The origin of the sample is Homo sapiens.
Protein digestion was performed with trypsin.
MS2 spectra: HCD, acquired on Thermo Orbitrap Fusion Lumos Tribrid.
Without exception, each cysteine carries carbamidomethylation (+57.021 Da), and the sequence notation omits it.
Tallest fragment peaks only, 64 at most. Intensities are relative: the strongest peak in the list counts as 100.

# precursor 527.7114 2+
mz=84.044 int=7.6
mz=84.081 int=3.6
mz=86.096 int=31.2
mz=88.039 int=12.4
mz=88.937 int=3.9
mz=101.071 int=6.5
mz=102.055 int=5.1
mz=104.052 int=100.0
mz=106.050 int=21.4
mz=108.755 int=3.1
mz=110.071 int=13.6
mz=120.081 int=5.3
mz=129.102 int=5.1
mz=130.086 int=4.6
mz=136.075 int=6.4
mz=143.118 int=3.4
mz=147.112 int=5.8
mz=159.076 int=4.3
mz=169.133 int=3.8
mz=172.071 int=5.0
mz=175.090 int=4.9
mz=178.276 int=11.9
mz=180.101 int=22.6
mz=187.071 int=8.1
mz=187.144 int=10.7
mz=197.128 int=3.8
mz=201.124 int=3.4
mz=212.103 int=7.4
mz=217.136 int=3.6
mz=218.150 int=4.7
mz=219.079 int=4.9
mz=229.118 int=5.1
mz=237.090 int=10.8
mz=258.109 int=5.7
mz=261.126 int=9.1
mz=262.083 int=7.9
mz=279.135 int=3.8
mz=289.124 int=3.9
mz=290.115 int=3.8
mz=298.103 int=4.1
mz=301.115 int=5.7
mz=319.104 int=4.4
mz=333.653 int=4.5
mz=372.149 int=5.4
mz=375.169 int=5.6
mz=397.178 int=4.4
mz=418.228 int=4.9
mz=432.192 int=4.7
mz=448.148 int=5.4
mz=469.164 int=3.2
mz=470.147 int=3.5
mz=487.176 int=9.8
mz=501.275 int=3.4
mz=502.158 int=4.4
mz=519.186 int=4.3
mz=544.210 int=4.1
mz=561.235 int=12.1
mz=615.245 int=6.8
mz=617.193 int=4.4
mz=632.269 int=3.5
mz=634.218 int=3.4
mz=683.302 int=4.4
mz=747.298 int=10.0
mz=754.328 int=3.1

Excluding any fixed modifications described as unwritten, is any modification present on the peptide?
Reportable modification: yes; oxidation on M2.

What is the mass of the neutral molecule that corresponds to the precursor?
From (m/z − 1.00728) × 2 we get 1053.408 Da.

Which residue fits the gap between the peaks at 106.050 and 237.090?
That is a gap of 131.040, so it matches methionine (M) (residue mass 131.040).

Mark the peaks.
84.044 imm E-H2O, 86.096 imm L/I, 88.039 y1-H2O, 102.055 imm E, 104.052 imm M, 106.050 y1, 159.076 internal GE-CO, 172.071 internal NG, 187.071 internal GE, 197.128 b2-CH4SO, 219.079 y2-H2O, 237.090 y2, 258.109 internal GEA, 261.126 b2, 262.083 internal M[+15.9949]N, 290.115 y3-H2O, 301.115 internal NGE, 319.104 internal M[+15.9949]NG, 372.149 internal NGEA, 375.169 b3, 432.192 b4, 448.148 internal M[+15.9949]NGE, 544.210 b5-NH3, 561.235 b5, 615.245 b6-NH3, 632.269 b6, 683.302 b7-CH4SO, 747.298 b7

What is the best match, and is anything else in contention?
IM[+15.9949]NGEADAMS - 99%